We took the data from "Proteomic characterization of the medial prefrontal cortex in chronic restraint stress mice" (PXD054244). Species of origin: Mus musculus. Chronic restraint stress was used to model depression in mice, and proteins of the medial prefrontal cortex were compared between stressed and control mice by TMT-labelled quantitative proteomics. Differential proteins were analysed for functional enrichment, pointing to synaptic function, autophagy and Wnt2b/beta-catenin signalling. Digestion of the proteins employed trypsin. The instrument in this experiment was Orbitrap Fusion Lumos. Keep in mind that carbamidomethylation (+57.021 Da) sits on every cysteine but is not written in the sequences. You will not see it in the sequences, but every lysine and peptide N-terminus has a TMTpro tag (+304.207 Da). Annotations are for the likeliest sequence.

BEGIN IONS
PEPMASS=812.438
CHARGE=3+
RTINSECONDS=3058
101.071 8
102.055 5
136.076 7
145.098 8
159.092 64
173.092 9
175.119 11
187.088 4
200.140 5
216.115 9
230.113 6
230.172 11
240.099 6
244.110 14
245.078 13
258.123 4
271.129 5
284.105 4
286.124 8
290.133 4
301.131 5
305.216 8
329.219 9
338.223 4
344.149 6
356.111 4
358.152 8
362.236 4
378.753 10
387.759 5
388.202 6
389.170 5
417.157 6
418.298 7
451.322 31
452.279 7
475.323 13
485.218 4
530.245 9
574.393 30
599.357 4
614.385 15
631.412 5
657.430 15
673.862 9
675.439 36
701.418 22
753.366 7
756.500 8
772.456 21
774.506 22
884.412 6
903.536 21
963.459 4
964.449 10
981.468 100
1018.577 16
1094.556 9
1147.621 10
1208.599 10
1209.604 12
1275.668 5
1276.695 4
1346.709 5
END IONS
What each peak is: 101.071: Imm-Q, 102.055: Imm-E, 136.076: Imm-Y, 159.092: Imm-W, 245.078: int. ED, 258.123: int. AW, 305.216: intact tag, 344.149: int. VED, 362.236: b1, 451.322: y1, 475.323: b2, 574.393: b3, 614.385: y2, 657.430: b4-H2O, 675.439: b4, 701.418: y3, 756.500: b5-H2O, 772.456: y4, 774.506: b5, 1018.577: b7, 1147.621: b8, 1275.668: b9, 1346.709: b10
Hits:
* GLVTVEDEQAWMASYK, 0.99
Mods: only the fixed ones
Molecular formula: C97[13C]14H173N21[15N]4O33S
Calculated mass: 2434.2699 Da
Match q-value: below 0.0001
Protein match: 1-phosphatidylinositol 4,5-bisphosphate phosphodiesterase (Plcb4, Q91UZ1)
Neutral mass: 2434.292 Da
Order taken from the database: E6-D7, W11-M12